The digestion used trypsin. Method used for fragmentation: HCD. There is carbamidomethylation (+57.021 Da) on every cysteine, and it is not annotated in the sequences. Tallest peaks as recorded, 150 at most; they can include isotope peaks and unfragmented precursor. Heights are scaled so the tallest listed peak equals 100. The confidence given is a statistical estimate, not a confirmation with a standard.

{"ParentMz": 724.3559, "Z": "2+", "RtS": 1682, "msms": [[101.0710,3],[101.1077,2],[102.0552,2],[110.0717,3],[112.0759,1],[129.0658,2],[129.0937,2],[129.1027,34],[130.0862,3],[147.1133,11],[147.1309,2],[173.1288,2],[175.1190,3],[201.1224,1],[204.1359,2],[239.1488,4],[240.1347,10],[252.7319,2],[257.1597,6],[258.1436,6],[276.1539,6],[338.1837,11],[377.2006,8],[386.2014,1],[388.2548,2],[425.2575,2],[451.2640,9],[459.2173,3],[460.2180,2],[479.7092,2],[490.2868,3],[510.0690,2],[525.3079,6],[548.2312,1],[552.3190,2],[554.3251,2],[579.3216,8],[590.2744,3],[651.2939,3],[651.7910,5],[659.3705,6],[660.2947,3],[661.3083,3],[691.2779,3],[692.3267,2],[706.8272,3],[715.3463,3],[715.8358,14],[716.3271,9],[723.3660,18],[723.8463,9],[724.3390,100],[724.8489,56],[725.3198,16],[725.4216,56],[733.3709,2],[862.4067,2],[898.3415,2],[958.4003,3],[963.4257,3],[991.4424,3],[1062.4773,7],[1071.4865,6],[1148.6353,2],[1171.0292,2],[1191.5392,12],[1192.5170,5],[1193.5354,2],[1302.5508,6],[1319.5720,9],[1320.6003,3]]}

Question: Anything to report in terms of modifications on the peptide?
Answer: No, there is none to report.

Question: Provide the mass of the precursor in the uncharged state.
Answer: Using (m/z − 1.00728) × 2, the mass is 1446.697 Da.

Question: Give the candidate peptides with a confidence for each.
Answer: KQEAEENEITEK
Match probability: 0.99
Could also be: none

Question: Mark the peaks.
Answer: 147.11 (y1+) | 276.15 (y2+) | 377.20 (y3+) | 490.29 (y4+) | 733.37 (y6+) | 862.41 (y7+) | 991.44 (y8+) | 1062.48 (y9+) | 1191.54 (y10+) | 1319.57 (y11+) | 660.29 (y11++) | 257.16 (b2+) | 386.20 (b3+) | 958.40 (b8+) | 479.71 (b8++) | 1071.49 (b9+) | 651.29 (b11++) | 129.10 (y1-H2O+) | 130.09 (y1-NH3+) | 258.14 (y2-H2O+) | 1302.55 (y11-NH3+) | 651.79 (y11-NH3++) | 239.15 (b2-H2O+) | 240.13 (b2-NH3+) | 101.11 (a1+) | 715.35 (precursor-H2O++) | 715.84 (precursor-NH3++) | 101.07 (imm Q) | 102.06 (imm E)

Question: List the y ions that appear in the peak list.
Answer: y1, y2, y3, y4, y6, y7, y8, y9, y10 and y11.

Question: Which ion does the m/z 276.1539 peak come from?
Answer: m/z 276.1539, ion y2+, the last 2 residues (EK), charge 1+.

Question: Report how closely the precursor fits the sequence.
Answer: A theoretical m/z of 724.3492 puts the error at +9.3 ppm.